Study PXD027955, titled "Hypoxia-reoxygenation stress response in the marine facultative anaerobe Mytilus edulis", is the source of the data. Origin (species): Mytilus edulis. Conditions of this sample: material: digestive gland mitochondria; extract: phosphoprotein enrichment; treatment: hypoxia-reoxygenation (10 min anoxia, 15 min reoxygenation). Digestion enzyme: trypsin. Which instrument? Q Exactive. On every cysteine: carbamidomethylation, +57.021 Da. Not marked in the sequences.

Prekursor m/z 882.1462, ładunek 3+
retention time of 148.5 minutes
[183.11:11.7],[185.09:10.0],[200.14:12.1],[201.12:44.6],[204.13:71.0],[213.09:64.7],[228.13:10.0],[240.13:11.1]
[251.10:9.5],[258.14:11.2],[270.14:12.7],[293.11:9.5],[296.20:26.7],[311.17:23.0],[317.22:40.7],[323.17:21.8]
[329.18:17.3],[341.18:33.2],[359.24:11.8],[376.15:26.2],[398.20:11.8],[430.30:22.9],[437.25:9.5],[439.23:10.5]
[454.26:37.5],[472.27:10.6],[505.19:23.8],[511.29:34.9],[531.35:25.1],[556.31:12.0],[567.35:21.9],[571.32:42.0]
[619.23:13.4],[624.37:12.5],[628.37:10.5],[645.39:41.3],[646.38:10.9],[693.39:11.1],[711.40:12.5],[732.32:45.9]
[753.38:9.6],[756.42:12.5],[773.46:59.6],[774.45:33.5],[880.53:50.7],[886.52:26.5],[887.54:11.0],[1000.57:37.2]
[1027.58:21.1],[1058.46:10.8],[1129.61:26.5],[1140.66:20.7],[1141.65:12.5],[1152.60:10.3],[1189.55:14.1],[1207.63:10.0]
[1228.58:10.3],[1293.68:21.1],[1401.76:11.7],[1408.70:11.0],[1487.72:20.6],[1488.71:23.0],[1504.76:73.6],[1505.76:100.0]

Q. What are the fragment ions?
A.
b2-H2O 183.11
int(PD-CO) 185.09
int(NL-CO) 200.14
b2 201.12
y2 204.13
int(PD) 213.09
int(NL) 228.13
int(LGS-H2O) 240.13
int(LGS) 258.14
int(YE) 293.11
b3-H2O 296.20
int(NTL-H2O) 311.17
y3 317.22
int(NTL) 329.18
int(PDY) 376.15
y4 430.30
b5-H2O 454.26
b5 472.27
int(PDYE) 505.19
y5 531.35
y10-H2O++ 556.31
b6-H2O 567.35
b7-H2O 624.37
y6-NH3 628.37
y6 645.39
b8-H2O 711.40
int(PDYENI) 732.32
y7-NH3 756.42
y7 773.46
y8 886.52
y9 1000.57
b11 1027.58
y10 1129.61
b12 1140.66
y13-NH3 1487.72
y13 1504.76
y13 isotope 1505.76

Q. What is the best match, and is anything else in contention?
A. LSLSALGSLANLPDYENIQNTLLGK
ID confidence: 0.99
Other contenders: nothing close

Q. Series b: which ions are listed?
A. b2, b5, b11 and b12.